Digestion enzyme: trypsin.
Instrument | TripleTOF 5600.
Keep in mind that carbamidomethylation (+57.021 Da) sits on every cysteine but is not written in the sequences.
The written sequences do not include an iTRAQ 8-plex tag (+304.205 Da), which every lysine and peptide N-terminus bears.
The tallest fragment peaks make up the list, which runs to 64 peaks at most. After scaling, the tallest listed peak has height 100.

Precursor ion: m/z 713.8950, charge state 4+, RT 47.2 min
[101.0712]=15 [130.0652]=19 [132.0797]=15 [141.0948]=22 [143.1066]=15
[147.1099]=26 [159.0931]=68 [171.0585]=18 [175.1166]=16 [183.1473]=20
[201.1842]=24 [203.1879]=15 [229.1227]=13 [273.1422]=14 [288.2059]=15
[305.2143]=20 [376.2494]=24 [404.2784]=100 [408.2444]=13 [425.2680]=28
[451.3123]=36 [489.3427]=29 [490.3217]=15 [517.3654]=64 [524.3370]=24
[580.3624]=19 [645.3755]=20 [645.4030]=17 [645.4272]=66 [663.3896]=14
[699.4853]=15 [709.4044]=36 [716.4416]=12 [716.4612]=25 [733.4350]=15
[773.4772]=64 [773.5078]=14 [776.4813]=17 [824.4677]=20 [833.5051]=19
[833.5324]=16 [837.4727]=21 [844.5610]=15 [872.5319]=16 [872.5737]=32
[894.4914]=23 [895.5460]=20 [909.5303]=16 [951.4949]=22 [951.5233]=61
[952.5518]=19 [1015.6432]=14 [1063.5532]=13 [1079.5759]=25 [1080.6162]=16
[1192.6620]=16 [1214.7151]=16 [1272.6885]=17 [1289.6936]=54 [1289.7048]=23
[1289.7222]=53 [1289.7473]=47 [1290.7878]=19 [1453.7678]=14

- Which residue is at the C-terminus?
  Arginine, i.e. R.

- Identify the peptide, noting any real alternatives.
  VLQAGVLDNWYPLQGGQGQVHLR
Conf.: 0.99
Could also be: -

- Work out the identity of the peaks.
  101.0712 is imm. Q, 159.0931 is imm. W, 175.1166 is y1, 288.2059 is y2, 305.2143 is cleaved tag, 404.2784 is b1, 425.2680 is y3, 517.3654 is b2, 524.3370 is y4, 645.4272 is b3, 709.4044 is y6, 716.4612 is b4, 773.4772 is b5, 837.4727 is y7, 894.4914 is y8, 951.5233 is y9, 1079.5759 is y10, 1192.6620 is y11, 1214.7151 is b9, 1272.6885 is y12-NH3, 1289.7048 is y12

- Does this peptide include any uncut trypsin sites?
  Missed sites: 0.

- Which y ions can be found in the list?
  y1, y2, y3, y4, y6, y7, y8, y9, y10, y11 and y12.

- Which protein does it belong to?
  Extended synaptotagmin-1 (Esyt1, Q3U7R1), residues 413 to 435.